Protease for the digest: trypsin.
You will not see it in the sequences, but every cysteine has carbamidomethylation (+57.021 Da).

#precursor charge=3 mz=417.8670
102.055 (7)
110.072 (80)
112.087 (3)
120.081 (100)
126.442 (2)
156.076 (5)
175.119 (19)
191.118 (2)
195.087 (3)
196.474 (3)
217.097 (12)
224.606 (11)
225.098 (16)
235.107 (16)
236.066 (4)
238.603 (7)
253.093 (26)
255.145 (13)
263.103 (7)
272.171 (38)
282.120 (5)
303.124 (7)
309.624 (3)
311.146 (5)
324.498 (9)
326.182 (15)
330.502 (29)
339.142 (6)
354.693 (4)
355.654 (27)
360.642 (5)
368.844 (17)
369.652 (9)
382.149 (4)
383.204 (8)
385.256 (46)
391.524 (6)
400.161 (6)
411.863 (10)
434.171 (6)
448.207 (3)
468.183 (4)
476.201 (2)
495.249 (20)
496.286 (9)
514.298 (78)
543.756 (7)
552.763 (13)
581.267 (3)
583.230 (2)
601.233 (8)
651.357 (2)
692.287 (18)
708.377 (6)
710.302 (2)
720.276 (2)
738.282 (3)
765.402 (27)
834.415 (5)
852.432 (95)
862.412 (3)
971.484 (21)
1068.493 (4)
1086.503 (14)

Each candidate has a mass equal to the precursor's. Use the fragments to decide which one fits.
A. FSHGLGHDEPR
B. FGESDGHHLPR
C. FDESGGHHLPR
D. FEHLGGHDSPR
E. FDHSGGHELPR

The answer is E, FDHSGGHELPR.

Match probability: 99%
Interpreted peaks: immonium E = 102.06 | immonium H = 110.07 | immonium R-NH3 = 112.09 | immonium F = 120.08 | y(1) = 175.12 | int(GH) = 195.09 | int(HS) = 225.10 | a(2) = 235.11 | int(DH) = 253.09 | y(2)-NH3 = 255.15 | b(2) = 263.10 | y(2) = 272.17 | int(HSG) = 282.12 | y(5)^2 = 326.18 | y(9)^3 = 330.50 | int(HSGG) = 339.14 | y(6)^2 = 354.69 | b(7)-H2O^2 = 360.64 | y(10)^3 = 368.84 | b(7)^2 = 369.65 | b(3)-H2O = 382.15 | y(7)^2 = 383.20 | y(3) = 385.26 | b(3) = 400.16 | p-H2O^3 = 411.86 | b(8)^2 = 434.17 | y(9)^2 = 495.25 | y(4)-H2O = 496.29 | y(4) = 514.30 | y(10)-H2O^2 = 543.76 | y(10)^2 = 552.76 | b(6)-H2O = 583.23 | b(6) = 601.23 | y(5) = 651.36 | y(6) = 708.38 | y(7) = 765.40 | y(8)-H2O = 834.42 | y(8) = 852.43 | y(9)-H2O = 971.48 | y(10)-H2O = 1086.50